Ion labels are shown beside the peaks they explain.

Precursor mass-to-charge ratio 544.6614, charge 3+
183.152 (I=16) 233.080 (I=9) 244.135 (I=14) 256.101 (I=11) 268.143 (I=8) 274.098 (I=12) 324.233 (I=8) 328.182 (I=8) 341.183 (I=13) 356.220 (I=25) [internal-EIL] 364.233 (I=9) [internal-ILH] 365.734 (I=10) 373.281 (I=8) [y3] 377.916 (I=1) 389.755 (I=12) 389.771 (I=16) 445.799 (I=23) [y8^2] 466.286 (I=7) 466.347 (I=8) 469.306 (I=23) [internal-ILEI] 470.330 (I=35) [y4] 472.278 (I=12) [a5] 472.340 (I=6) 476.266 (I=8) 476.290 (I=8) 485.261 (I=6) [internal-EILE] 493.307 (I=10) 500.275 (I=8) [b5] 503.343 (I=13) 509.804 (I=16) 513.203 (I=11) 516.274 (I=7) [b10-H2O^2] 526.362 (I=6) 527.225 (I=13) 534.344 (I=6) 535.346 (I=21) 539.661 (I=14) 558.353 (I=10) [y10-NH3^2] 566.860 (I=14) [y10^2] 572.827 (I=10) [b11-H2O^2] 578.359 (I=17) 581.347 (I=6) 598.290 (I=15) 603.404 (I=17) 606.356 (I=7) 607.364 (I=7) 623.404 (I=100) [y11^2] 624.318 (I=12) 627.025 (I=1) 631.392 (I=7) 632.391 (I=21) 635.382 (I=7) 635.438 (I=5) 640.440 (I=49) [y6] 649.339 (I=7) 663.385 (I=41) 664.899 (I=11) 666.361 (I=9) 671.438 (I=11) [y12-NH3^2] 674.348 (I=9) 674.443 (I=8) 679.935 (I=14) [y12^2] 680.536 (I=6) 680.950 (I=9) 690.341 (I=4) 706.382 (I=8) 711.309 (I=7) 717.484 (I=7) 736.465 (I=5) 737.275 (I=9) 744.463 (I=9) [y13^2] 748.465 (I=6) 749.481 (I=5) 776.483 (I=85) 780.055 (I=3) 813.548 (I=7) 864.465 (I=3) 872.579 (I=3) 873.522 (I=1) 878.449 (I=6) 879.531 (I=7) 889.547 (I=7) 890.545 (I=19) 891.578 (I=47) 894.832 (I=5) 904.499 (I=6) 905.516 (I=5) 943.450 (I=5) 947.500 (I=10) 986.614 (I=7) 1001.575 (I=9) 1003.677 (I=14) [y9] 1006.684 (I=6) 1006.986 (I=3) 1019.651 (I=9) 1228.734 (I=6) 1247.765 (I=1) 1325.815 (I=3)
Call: GSEILEILHGLPLIK [0.99]
Calculated monoisotopic mass: 1630.9658 Da | Mass error: -2.1 ppm | Explained intensity: 32% | Bonds covered: 9 of 14 | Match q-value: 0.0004 | Stretches of unproven order: G1-S2, L8-H9, G10-L11, L13-K15

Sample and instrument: Sampled organism(s): Adineta vaga. Experimental condition: material: whole animal soluble protein extract. Peptides were generated by digestion with trypsin. Instrument: timsTOF Pro.